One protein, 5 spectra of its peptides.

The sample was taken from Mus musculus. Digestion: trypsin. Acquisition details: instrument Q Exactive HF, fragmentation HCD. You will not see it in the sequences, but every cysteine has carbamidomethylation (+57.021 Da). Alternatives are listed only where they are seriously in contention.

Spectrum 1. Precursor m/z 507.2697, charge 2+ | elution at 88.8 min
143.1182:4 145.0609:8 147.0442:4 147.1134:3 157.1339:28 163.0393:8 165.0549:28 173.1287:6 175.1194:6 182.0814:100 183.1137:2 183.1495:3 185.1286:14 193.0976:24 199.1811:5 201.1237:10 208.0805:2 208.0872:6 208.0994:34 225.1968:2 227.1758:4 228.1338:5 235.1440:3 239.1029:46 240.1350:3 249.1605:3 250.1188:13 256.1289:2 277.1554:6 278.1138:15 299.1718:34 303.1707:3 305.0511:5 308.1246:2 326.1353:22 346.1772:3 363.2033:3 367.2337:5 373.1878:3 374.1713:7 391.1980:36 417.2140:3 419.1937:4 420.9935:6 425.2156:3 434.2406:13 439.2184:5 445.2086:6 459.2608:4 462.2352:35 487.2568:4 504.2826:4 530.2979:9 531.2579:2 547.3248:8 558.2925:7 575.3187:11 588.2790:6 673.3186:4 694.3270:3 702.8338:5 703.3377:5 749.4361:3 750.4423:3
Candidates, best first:
#1 AINYLISGY (confidence 99%)
Interpreted peaks: 145.0609 = int. SG, 157.1339 = a2, 173.1287 = int. IS-CO, 182.0814 = y1, 183.1137 = int. IS-H2O, 185.1286 = b2, 199.1811 = int. LI-CO, 201.1237 = int. IS, 227.1758 = int. LI, 228.1338 = int. IN, 239.1029 = y2, 249.1605 = int. YL-CO, 250.1188 = int. NY-CO, 277.1554 = int. YL, 278.1138 = int. NY, 299.1718 = b3, 308.1246 = y3-H2O, 326.1353 = y3, 391.1980 = int. INY, 434.2406 = a4, 439.2184 = y4, 445.2086 = b4-NH3, 462.2352 = b4, 504.2826 = int. INYL, 547.3248 = a5, 558.2925 = b5-NH3, 575.3187 = b5

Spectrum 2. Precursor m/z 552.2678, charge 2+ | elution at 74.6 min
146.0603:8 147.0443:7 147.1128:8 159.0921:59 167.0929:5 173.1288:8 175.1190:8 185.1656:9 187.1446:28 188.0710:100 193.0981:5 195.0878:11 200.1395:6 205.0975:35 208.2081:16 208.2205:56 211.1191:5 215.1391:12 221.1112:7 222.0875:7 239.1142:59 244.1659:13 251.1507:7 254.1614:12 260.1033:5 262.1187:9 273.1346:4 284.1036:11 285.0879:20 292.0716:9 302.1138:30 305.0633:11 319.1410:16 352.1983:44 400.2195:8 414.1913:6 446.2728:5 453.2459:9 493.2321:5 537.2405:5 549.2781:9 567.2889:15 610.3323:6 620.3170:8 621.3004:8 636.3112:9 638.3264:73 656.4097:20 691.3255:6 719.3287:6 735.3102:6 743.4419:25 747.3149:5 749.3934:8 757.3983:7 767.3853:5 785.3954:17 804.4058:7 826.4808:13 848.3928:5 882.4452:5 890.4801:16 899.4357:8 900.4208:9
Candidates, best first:
#1 THITNAFNW (confidence 99%)
Interpreted peaks: 159.0921 = immonium W, 187.1446 = int. IT-CO, 205.0975 = y1, 211.1191 = a2, 215.1391 = int. IT, 239.1142 = b2, 251.1507 = int. HI, 262.1187 = int. FN, 302.1138 = y2-NH3, 319.1410 = y2, 352.1983 = b3, 400.2195 = int. ITNA, 453.2459 = b4, 493.2321 = y8-NH3++, 537.2405 = y4, 549.2781 = b5-H2O, 567.2889 = b5, 610.3323 = a6, 620.3170 = b6-H2O, 621.3004 = b6-NH3, 638.3264 = b6, 735.3102 = y6-NH3, 757.3983 = a7, 767.3853 = b7-H2O, 785.3954 = b7, 848.3928 = y7-NH3, 899.4357 = b8

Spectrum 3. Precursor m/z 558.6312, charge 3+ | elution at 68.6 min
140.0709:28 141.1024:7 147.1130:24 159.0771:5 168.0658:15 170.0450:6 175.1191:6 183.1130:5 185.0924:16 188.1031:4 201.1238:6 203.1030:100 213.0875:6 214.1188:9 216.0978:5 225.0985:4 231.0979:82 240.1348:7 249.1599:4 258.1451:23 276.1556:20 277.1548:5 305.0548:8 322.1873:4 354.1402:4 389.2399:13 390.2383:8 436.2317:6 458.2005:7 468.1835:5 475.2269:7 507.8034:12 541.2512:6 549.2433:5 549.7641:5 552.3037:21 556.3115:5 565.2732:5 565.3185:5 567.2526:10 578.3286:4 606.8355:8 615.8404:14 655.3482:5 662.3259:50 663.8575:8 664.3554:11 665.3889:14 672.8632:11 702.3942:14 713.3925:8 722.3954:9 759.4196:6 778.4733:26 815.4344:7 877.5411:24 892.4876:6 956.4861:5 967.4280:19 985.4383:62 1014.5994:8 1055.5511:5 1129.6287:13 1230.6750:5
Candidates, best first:
#1 TEVNTN(+0.98)HVLIYIEK (confidence 99%)
Interpreted peaks: 147.1130 = y1, 188.1031 = int. NT-CO, 203.1030 = a2, 213.0875 = b2-H2O, 214.1188 = int. VN, 216.0978 = int. NT, 231.0979 = b2, 249.1599 = int. IY-CO, 258.1451 = y2-H2O, 276.1556 = y2, 277.1548 = int. IY, 354.1402 = int. TN(+0.98)H, 389.2399 = y3, 390.2383 = int. LIY, 468.1835 = int. NTN(+0.98)H, 507.8034 = y8++, 552.3037 = y4, 556.3115 = y9-H2O++, 565.3185 = y9++, 606.8355 = y10-H2O++, 615.8404 = y10++, 663.8575 = y11-H2O++, 664.3554 = y11-NH3++, 665.3889 = y5, 672.8632 = y11++, 713.3925 = y12-H2O++, 722.3954 = y12++, 778.4733 = y6, 877.5411 = y7, 1014.5994 = y8, 1129.6287 = y9, 1230.6750 = y10

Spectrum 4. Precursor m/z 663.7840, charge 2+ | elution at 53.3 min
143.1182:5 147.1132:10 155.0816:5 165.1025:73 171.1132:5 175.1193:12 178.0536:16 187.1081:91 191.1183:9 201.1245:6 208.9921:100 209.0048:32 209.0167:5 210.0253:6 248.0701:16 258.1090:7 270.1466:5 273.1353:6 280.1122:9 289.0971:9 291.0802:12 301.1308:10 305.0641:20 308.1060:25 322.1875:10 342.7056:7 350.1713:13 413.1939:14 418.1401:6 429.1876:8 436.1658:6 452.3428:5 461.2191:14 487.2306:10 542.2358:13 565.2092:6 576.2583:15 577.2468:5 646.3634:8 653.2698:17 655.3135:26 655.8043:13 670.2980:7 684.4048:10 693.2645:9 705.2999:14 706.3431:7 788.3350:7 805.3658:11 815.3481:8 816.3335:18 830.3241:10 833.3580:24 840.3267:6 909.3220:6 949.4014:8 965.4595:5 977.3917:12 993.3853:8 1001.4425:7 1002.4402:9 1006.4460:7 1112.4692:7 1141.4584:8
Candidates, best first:
#1 FCQEFQHYPA (confidence 99%)
Interpreted peaks: 187.1081 = y2, 280.1122 = a2, 308.1060 = b2, 350.1713 = y3, 413.1939 = int. FQH, 418.1401 = int. CQE, 429.1876 = int. QHY, 436.1658 = b3, 487.2306 = y4, 542.2358 = int. EFQH, 565.2092 = b4, 576.2583 = int. FQHY, 840.3267 = b6, 949.4014 = a7, 977.3917 = b7, 1001.4425 = y8-H2O, 1002.4402 = y8-NH3

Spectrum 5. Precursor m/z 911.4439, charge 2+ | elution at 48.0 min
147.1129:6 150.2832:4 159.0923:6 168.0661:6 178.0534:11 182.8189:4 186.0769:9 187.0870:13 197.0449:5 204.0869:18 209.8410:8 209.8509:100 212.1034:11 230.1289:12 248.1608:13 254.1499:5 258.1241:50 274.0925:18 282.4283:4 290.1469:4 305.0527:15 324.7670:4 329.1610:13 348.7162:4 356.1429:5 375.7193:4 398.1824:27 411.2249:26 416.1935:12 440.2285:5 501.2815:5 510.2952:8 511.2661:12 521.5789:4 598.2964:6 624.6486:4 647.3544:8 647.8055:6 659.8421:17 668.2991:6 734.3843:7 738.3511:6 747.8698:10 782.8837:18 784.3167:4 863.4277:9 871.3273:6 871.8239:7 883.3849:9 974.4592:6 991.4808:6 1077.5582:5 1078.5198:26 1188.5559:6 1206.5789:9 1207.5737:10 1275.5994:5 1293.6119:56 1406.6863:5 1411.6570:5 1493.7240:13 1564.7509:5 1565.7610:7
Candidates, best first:
#1 AWASISQSQESHVYTK (confidence 99%)
Interpreted peaks: 147.1129 = y1, 159.0923 = immonium W, 230.1289 = a2, 248.1608 = y2, 258.1241 = b2, 329.1610 = b3, 398.1824 = b4-H2O, 411.2249 = y3, 416.1935 = b4, 510.2952 = y4, 511.2661 = b5-H2O, 598.2964 = b6-H2O, 647.3544 = y5, 734.3843 = y6, 782.8837 = y14++, 863.4277 = y7, 974.4592 = y8-NH3, 991.4808 = y8, 1078.5198 = y9, 1188.5559 = y10-H2O, 1206.5789 = y10, 1207.5737 = y10 iso1, 1275.5994 = y11-H2O, 1293.6119 = y11, 1406.6863 = y12, 1411.6570 = b13, 1493.7240 = y13, 1564.7509 = y14, 1565.7610 = y14 iso1

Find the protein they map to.
Pregnancy zone protein (Pzp, Q61838).

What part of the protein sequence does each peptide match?
FCQEFQHYPA (688-697), AINYLISGY (1016-1024), THITNAFNW (1074-1082), AWASISQSQESHVYTK (1144-1159), TEVNTNHVLIYIEK (1427-1440).

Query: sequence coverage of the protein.
They cover 58 of 1495 residues (4%).